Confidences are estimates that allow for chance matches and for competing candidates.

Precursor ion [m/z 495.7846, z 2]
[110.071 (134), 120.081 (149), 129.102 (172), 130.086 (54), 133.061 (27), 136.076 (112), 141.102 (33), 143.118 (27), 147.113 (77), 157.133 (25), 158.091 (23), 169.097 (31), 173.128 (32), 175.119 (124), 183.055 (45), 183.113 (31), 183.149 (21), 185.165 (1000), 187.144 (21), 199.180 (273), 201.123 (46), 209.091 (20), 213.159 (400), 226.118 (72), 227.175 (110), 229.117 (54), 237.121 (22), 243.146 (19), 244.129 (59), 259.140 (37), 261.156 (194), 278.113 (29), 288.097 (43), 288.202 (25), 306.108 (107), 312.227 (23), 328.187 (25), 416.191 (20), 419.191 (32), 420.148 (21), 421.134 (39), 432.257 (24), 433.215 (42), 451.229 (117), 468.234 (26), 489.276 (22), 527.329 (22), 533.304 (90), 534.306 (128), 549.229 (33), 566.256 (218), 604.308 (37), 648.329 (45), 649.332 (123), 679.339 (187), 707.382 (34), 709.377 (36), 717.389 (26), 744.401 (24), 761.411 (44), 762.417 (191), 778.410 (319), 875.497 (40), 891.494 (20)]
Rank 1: VIVIDW[+3.9949]NK - 90%
Molecular formula: C46H75N11O13 | Precursor mass error: +0.1 ppm | Bonds covered: 7 of 7 | Observed mass: 989.555 Da
Ions assigned:
[110.071 (134) n/a, 120.081 (149) n/a, 129.102 (172) y1-H2O, 130.086 (54) y1-NH3, 133.061 (27) n/a, 136.076 (112) n/a, 141.102 (33) n/a, 143.118 (27) n/a, 147.113 (77) y1, 157.133 (25) n/a, 158.091 (23) n/a, 169.097 (31) n/a, 173.128 (32) n/a, 175.119 (124) n/a, 183.055 (45) n/a, 183.113 (31) n/a, 183.149 (21) n/a, 185.165 (1000) a2, 187.144 (21) n/a, 199.180 (273) n/a, 201.123 (46) ID-CO internal, 209.091 (20) n/a, 213.159 (400) b2, 226.118 (72) n/a, 227.175 (110) n/a, 229.117 (54) ID internal, 237.121 (22) n/a, 243.146 (19) y2-H2O, 244.129 (59) y2-NH3, 259.140 (37) n/a, 261.156 (194) y2, 278.113 (29) DW[+3.9949]-CO internal, 288.097 (43) n/a, 288.202 (25) n/a, 306.108 (107) DW[+3.9949] internal, 312.227 (23) b3, 328.187 (25) VID internal, 416.191 (20) n/a, 419.191 (32) IDW[+3.9949] internal, 420.148 (21) DW[+3.9949]N internal, 421.134 (39) n/a, 432.257 (24) n/a, 433.215 (42) y3-H2O, 451.229 (117) y3, 468.234 (26) n/a, 489.276 (22) n/a, 527.329 (22) n/a, 533.304 (90) n/a, 534.306 (128) n/a, 549.229 (33) y4-NH3, 566.256 (218) y4, 604.308 (37) n/a, 648.329 (45) n/a, 649.332 (123) n/a, 679.339 (187) y5, 707.382 (34) n/a, 709.377 (36) n/a, 717.389 (26) n/a, 744.401 (24) n/a, 761.411 (44) n/a, 762.417 (191) n/a, 778.410 (319) y6, 875.497 (40) n/a, 891.494 (20) y7]

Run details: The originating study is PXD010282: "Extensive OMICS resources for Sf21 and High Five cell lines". Organisms in this study: Spodoptera frugiperda and Trichoplusia ni. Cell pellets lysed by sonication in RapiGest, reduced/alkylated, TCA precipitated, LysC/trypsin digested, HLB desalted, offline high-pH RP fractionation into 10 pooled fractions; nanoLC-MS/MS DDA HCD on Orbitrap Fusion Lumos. Conditions of this sample: strain: Sf21; material: cells; extract: tryptic peptides, high pH reversed-phase prefractionated; method: MaxQuant Andromeda peak list, HCD FTMS. For digestion, trypsin was used. The software merged each recognised isotope cluster into one peak at charge 1.